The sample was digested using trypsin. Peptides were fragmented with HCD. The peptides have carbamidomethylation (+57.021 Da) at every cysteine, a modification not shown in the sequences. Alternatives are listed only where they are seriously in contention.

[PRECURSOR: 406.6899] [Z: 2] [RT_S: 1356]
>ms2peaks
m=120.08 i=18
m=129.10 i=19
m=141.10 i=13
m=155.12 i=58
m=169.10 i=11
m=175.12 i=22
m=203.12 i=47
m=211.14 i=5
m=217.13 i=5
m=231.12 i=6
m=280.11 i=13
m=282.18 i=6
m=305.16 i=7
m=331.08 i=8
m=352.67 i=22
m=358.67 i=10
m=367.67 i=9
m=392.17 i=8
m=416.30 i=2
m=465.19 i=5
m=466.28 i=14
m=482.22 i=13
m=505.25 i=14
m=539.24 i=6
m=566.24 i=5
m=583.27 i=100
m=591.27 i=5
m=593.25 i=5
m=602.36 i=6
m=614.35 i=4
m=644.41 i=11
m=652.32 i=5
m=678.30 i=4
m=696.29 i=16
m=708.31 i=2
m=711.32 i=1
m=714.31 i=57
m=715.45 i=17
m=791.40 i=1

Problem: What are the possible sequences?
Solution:
  TGATFCR (95%)

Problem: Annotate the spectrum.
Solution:
y1 175.12
y3 482.22
y4 583.27
y6 711.32
y3-NH3 465.19
y4-NH3 566.24
immonium F 120.08

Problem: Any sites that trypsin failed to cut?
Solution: No, none.

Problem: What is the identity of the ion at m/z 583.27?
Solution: For m/z 583.27, the assignment is y4: the last 4 residues (TFCR), charge 1+.